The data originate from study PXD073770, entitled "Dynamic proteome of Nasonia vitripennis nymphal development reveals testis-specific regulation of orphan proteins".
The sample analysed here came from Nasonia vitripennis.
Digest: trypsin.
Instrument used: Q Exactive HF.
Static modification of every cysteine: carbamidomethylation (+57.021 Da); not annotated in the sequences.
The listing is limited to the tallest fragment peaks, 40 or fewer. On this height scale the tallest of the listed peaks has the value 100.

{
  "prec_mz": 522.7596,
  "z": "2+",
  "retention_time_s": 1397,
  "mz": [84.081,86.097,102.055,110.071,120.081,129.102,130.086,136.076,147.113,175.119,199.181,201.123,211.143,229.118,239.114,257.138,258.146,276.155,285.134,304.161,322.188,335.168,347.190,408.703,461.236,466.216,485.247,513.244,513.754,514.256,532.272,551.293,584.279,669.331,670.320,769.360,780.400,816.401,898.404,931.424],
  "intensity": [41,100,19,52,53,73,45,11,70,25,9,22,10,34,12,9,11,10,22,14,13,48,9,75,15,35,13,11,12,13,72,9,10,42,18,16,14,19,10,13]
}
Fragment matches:
- Imm-K-NH3, 84.081
- Imm-L/I, 86.097
- Imm-E, 102.055
- Imm-H, 110.071
- Imm-F, 120.081
- y1-H2O, 129.102
- y1-NH3, 130.086
- y1, 147.113
- a2, 201.123
- b2, 229.118
- internal FH-CO, 257.138
- y2-H2O, 258.146
- y2, 276.155
- internal FH, 285.134
- y6^2+, 335.168
- y3, 347.190
- y7^2+, 408.703
- y4, 461.236
- y8^2+, 466.216
- a4, 485.247
- b4, 513.244
- prec-H2O^2+, 513.754
- prec-H2O^2+ M+1, 514.256
- y5, 532.272
- b5, 584.279
- y6, 669.331
- b7, 769.360
- y7, 816.401
- b8, 898.404
- y8, 931.424
Interpretation: LDFHANAEK, 99%
Modified residues: none
Formula: C46H69N13O15
Mass error: +1.0 ppm
Explained intensity: 88%
Cleavages seen: 8 of 8
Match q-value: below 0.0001